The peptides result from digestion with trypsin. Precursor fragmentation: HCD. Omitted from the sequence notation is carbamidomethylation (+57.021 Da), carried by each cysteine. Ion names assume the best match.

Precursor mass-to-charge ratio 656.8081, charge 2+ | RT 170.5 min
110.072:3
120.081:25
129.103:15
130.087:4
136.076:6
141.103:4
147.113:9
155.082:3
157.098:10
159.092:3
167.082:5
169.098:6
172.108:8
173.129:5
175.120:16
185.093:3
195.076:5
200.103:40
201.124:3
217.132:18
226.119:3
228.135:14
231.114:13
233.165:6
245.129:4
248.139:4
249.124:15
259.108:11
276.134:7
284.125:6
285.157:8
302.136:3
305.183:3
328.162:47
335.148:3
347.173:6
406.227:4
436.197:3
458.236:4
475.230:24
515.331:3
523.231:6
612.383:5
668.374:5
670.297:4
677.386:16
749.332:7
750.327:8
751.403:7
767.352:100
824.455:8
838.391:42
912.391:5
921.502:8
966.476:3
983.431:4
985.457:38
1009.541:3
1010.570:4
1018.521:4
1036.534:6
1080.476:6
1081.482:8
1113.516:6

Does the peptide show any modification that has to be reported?
Yep: carbamylation on the N-terminus.

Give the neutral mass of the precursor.
1311.602 Da, where the mass equals 2 times (m/z − 1.00728).

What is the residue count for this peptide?
The peptide is 11 residues long.

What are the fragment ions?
{"y1 +R": 175.120, "y2 +C": 335.148, "y3 +T": 436.197, "y4 +S": 523.231, "y5 +F": 670.297, "y6 +P": 767.352, "y7 +A": 838.391, "y8 +F": 985.457, "y9 +Q": 1113.516, "b2 +[Carbamyl]-GV": 200.103, "b3 +Q": 328.162, "b4 +F": 475.230, "y6-NH3": 750.327, "a2": 172.108, "int AP-CO": 141.103, "int AP": 169.098, "int PF-CO": 217.132, "int VQ": 228.135, "int PF": 245.129, "int QF-CO": 248.139, "int QF": 276.134, "int QFA": 347.173, "immonium F": 120.081}

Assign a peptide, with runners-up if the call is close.
[Carbamyl]-GVQFAPFSTCR [firm, 99%]